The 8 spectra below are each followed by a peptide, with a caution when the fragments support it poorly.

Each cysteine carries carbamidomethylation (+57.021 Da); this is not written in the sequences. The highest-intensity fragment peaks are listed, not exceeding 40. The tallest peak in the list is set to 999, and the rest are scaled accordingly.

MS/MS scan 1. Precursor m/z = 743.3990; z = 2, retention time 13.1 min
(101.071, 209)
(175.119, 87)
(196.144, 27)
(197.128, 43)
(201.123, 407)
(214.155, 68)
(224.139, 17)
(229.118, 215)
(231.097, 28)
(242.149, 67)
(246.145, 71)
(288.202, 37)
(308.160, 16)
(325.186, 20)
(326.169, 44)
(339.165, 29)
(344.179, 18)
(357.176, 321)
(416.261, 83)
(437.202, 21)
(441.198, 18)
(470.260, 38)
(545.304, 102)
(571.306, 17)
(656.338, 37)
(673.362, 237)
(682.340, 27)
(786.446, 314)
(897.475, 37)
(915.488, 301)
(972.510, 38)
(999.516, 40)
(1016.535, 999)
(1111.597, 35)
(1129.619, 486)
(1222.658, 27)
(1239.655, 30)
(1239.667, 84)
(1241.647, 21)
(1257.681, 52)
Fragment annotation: 101.071 [imm(Q)], 175.119 [y1], 201.123 [a2], 214.155 [int LQ-CO], 229.118 [b2], 231.097 [int TE], 242.149 [int LQ], 288.202 [y2], 326.169 [int ITE-H2O], 339.165 [b3-H2O], 344.179 [int ITE], 357.176 [b3], 416.261 [y3], 470.260 [b4], 545.304 [y4], 571.306 [b5], 656.338 [y5-NH3], 673.362 [y5], 682.340 [b6-H2O], 786.446 [y6], 897.475 [y7-H2O], 915.488 [y7], 999.516 [y8-NH3], 1016.535 [y8], 1129.619 [y9], 1239.667 [y10-H2O], 1257.681 [y10]
Assignment: DLQITEIQEQLR
Probability: 99%
Bonds covered: 10 of 11
Order taken from the database: D1-L2

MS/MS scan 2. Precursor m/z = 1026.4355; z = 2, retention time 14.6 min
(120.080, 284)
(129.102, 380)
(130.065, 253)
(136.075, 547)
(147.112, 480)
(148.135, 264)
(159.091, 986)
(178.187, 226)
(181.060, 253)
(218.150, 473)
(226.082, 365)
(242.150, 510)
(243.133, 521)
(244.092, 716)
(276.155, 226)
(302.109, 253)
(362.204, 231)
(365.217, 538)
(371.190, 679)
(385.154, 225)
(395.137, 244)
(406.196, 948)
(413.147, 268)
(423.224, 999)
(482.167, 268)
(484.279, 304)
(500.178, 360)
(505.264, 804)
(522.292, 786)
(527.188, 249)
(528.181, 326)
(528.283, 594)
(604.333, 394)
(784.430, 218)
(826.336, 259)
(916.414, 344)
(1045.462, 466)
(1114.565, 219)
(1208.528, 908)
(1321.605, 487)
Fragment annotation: 120.080 [imm(F)], 129.102 [y1-H2O], 136.075 [imm(Y)], 147.112 [y1], 159.091 [imm(W)], 218.150 [y2], 226.082 [int EN-H2O], 243.133 [int EL], 244.092 [int EN], 365.217 [y3], 385.154 [a3], 395.137 [b3-H2O], 406.196 [int ELY], 413.147 [b3], 500.178 [a4], 528.181 [b4], 528.283 [y4], 916.414 [y8-NH3], 1045.462 [y9-NH3], 1208.528 [y10-NH3], 1321.605 [y11-NH3]
Assignment: [Gln->pyro-Glu]-QDWDGELYENGSFYFAK
Probability: 90%
Bonds covered: 6 of 16
Order taken from the database: Q1-W3, G5-F13

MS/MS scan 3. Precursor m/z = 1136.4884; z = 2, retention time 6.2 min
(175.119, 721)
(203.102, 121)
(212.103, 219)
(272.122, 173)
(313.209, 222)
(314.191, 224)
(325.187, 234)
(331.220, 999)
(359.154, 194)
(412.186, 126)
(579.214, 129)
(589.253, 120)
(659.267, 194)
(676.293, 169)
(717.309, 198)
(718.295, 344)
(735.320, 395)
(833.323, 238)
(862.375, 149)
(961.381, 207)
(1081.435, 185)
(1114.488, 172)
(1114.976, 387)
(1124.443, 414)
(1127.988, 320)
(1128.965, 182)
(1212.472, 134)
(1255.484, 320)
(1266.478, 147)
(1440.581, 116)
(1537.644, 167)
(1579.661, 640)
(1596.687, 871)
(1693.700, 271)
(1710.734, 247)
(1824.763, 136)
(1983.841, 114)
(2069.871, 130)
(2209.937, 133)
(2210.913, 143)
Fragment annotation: 175.119 [y1], 203.102 [b2], 212.103 [int NP], 272.122 [b3-H2O], 313.209 [y2-H2O], 314.191 [y2-NH3], 325.187 [int PNL], 331.220 [y2], 359.154 [b4-H2O], 589.253 [y4-NH3], 659.267 [b7-NH3], 676.293 [b7], 717.309 [y5-H2O], 718.295 [y5-NH3], 735.320 [y5], 833.323 [y6-NH3], 961.381 [y7-NH3], 1114.488 [b11-NH3], 1124.443 [y8-NH3], 1127.988 [p-NH3^2], 1255.484 [y9-NH3], 1537.644 [b14], 1579.661 [y12-NH3], 1596.687 [y12], 1693.700 [y13-NH3], 1710.734 [y13], 1824.763 [y14], 2069.871 [y17]
Assignment: TTSSANNPNLMYQDECDRR
Probability: 90%
Bonds covered: 7 of 18
Order taken from the database: S3-A5, P8-D14, E15-D17

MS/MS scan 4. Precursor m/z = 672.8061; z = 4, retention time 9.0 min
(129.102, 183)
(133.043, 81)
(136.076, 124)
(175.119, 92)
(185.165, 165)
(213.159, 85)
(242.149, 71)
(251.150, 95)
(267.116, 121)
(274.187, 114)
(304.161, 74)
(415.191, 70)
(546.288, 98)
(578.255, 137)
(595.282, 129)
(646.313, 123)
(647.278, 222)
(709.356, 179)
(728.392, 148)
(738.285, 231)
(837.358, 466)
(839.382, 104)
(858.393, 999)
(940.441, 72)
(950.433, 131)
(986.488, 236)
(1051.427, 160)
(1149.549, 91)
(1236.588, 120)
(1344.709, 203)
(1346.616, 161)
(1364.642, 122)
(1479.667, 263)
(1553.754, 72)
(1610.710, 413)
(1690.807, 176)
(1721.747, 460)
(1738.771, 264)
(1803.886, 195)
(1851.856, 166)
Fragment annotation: -
Assignment: unidentified

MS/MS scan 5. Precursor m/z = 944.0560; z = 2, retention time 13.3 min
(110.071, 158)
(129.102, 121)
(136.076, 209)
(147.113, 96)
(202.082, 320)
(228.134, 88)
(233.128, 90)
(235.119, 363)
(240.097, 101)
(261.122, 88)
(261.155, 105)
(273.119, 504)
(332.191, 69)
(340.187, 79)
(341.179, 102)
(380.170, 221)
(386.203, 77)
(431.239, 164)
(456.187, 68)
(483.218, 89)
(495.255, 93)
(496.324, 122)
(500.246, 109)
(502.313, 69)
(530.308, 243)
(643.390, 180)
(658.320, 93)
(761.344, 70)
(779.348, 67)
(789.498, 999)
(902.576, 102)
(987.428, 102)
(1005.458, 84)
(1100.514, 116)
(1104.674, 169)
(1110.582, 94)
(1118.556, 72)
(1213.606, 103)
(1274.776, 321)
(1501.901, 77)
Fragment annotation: 110.071 [imm(H)], 129.102 [y1-H2O], 147.113 [y1], 202.082 [b2], 228.134 [int IN], 273.119 [b3], 386.203 [b4], 431.239 [int PPVH], 483.218 [b5-NH3], 496.324 [y4], 500.246 [b5], 502.313 [y9^2], 530.308 [int PPVHV], 643.390 [int PPVHVI], 789.498 [y7], 902.576 [y8], 1104.674 [y10], 1274.776 [y12], 1501.901 [y14]
Assignment: SNAINIGLTTLPPVHVIK
Probability: 99%
Bonds covered: 11 of 17
Order taken from the database: S1-N2, G7-L8, P12-V14, H15-I17

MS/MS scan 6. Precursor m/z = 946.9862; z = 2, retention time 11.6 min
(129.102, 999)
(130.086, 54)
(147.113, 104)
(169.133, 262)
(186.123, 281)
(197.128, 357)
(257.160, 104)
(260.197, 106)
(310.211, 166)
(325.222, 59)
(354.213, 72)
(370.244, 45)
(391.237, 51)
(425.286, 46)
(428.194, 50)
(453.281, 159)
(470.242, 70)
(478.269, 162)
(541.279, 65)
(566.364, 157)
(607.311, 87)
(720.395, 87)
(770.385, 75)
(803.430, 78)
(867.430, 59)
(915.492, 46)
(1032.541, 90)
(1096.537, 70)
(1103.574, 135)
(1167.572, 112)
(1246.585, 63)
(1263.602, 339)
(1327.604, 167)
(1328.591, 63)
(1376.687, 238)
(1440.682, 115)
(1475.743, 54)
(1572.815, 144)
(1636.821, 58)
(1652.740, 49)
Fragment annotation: 129.102 [y1-H2O], 130.086 [y1-NH3], 147.113 [y1], 257.160 [b3], 260.197 [y2], 310.211 [int PVI], 325.222 [int KPV], 354.213 [b4], 391.237 [y3], 425.286 [a5], 453.281 [b5], 470.242 [int PVIC], 478.269 [y4], 541.279 [int PVICA], 566.364 [b6], 607.311 [y5], 720.395 [y6], 770.385 [y13^2], 803.430 [y7-CH4SO], 867.430 [y7], 1032.541 [y9-CH4SO], 1096.537 [y9], 1103.574 [y10-CH4SO], 1167.572 [y10], 1263.602 [y11-CH4SO], 1327.604 [y11], 1376.687 [y12-CH4SO], 1440.682 [y12], 1572.815 [y14-CH4SO], 1636.821 [y14]
Assignment: AGKPVICATQM[Oxidation]LESMIK
Probability: 99%
Bonds covered: 13 of 16
Order taken from the database: A1-K3, T9-Q10

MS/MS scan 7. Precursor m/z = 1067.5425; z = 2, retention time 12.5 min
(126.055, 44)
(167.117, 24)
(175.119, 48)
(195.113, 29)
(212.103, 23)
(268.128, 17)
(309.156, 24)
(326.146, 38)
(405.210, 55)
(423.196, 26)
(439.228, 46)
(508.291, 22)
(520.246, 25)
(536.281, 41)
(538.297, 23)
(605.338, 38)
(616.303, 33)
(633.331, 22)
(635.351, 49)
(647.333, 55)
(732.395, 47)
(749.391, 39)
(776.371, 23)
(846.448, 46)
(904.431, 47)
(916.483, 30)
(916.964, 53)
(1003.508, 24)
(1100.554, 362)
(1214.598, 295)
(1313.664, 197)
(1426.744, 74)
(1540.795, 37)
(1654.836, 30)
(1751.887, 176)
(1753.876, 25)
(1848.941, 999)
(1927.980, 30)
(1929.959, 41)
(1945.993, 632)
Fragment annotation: 167.117 [int PP-CO], 175.119 [y1], 195.113 [int PP], 212.103 [int PN], 268.128 [b3-H2O], 309.156 [int PPN], 326.146 [int PNN], 405.210 [y3], 423.196 [int PPNN], 439.228 [int PNNL], 520.246 [int PPPNN], 536.281 [int PPNNL], 538.297 [int PNNLV], 633.331 [int PPPNNL], 635.351 [int PPNNLV], 647.333 [y5], 776.371 [y6], 904.431 [y7], 1003.508 [y8], 1100.554 [y9], 1214.598 [y10], 1313.664 [y11], 1426.744 [y12], 1540.795 [y13], 1654.836 [y14], 1751.887 [y15], 1848.941 [y16], 1927.980 [y17-H2O], 1945.993 [y17]
Assignment: STPPPNNLVNPVQELETER
Probability: 99%
Bonds covered: 15 of 18
Order taken from the database: S1-T2, L15-E16, T17-E18

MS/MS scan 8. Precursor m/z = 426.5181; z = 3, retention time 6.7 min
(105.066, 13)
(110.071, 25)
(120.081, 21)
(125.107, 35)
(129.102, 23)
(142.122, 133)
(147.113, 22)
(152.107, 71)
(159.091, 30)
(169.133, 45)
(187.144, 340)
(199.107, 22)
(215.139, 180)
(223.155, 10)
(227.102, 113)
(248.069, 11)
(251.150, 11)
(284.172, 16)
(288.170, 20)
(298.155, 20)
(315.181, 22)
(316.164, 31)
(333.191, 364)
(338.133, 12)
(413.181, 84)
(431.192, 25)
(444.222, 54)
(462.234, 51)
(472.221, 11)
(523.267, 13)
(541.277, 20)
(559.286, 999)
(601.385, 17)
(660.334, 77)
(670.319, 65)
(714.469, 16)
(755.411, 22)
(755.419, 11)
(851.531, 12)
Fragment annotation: 110.071 [imm(H)], 120.081 [imm(F)], 129.102 [y1-H2O], 147.113 [y1], 248.069 [b2], 284.172 [y2], 755.419 [y6]
Assignment: SCCDPFNIHK
Probability: 90%
Bonds covered: 4 of 9
Order taken from the database: S1-C2, C3-D4, P5-I8

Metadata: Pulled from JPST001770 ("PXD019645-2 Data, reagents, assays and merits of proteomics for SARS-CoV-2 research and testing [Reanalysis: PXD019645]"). Enzyme: trypsin. Run on Orbitrap Fusion Lumos.